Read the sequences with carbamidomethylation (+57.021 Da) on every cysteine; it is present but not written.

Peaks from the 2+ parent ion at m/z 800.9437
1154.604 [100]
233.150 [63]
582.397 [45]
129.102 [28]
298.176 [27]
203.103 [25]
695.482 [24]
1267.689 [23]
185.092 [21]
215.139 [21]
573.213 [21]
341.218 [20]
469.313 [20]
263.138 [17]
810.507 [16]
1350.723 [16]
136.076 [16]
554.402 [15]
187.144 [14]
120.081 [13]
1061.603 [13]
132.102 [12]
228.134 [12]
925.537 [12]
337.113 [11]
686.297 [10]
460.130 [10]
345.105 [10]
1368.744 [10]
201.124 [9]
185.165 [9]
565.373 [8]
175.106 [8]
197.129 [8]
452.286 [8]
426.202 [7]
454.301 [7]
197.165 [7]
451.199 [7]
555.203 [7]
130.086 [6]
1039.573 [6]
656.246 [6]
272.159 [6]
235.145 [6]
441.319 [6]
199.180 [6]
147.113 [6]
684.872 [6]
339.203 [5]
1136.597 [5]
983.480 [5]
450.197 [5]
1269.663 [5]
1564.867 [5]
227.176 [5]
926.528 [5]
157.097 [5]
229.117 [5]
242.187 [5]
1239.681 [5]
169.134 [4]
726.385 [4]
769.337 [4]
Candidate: KLNLILDDGGDLTTL [very strong, 99%]
Molecular formula: C70H121N17O25; Monoisotopic mass: 1599.8720 Da; Precursor mass error: +0.6 ppm; Explained intensity: 65%; Cleavages seen: 11 of 14; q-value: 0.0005; Protein's organism: Saccharomyces cerevisiae; Observed mass: 1599.873 Da; Peptide ends: one end was not made by the enzyme; Order not shown by the fragments: K1-L2, N3-L4
Matched peaks:
b11	1154.604
y2	233.150
b5	582.397
internal-TT	203.103
b6	695.482
b12	1267.689
internal-TT-H2O	185.092
y2-H2O	215.139
internal-LNL	341.218
b4	469.313
b7	810.507
b13-H2O	1350.723
a5	554.402
y1	132.102
internal-LN	228.134
b8	925.537
internal-DDGG	345.105
b13	1368.744
internal-LD-CO	201.124
b5-NH3	565.373
internal-TT-CO	175.106
b4-NH3	452.286
internal-LNLI	454.301
b10	1039.573
a4	441.319
internal-LI-CO	199.180
b13 2+	684.872
b3-NH3	339.203
b11-H2O	1136.597
internal-LI	227.176
internal-LD	229.117
b2	242.187
b14-H2O 2+	726.385

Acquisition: The study's record names Chlamydomonas reinhardtii and Saccharomyces cerevisiae. Sample details: material: cell lysate; medium: full medium with 2% glucose; extract: GFP-Trap co-immunoprecipitation, on-bead tryptic digest. Peptides were generated by digestion with trypsin. The mass spectrometer used for acquisition was Q Exactive HF. Fragments with a clear isotope pattern were recalculated as singly charged ions.